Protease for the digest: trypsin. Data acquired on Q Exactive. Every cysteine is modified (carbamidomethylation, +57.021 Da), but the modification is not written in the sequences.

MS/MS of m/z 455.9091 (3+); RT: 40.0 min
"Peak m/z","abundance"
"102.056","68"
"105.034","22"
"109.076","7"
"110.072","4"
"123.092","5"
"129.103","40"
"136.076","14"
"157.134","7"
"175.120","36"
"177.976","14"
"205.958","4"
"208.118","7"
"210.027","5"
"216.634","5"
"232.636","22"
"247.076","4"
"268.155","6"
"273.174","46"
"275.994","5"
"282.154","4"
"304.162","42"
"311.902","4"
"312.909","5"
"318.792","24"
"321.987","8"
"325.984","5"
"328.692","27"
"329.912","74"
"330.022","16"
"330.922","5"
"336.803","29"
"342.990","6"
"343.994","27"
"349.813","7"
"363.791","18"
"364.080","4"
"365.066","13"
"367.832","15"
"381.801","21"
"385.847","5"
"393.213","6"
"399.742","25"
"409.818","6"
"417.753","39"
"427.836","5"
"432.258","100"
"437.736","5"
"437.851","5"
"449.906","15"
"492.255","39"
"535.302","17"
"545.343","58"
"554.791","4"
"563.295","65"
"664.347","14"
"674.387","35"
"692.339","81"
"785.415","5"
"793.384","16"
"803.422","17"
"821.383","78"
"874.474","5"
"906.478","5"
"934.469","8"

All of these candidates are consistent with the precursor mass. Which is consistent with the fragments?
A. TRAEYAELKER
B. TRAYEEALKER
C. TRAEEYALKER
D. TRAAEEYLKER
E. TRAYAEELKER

Pick E, TRAYAEELKER. Matched ions (b and y): 11 for A, 12 for B, 9 for C, 9 for D and 17 for E.

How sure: 0.99
What each peak is: 102.056 [immonium E], 136.076 [immonium Y], 175.120 [y1], 208.118 [y3-NH3^2], 216.634 [y3^2], 273.174 [y4^2], 282.154 [b5^2], 304.162 [y2], 328.692 [y5-H2O^2], 393.213 [y6-H2O^2], 432.258 [y3], 437.736 [y7^2], 449.906 [precursor-H2O^3], 492.255 [b4], 535.302 [a5], 545.343 [y4], 554.791 [y9^2], 563.295 [b5], 664.347 [a6], 674.387 [y5], 692.339 [b6], 785.415 [y6-H2O], 793.384 [a7], 803.422 [y6], 821.383 [b7], 874.474 [y7], 906.478 [a8], 934.469 [b8]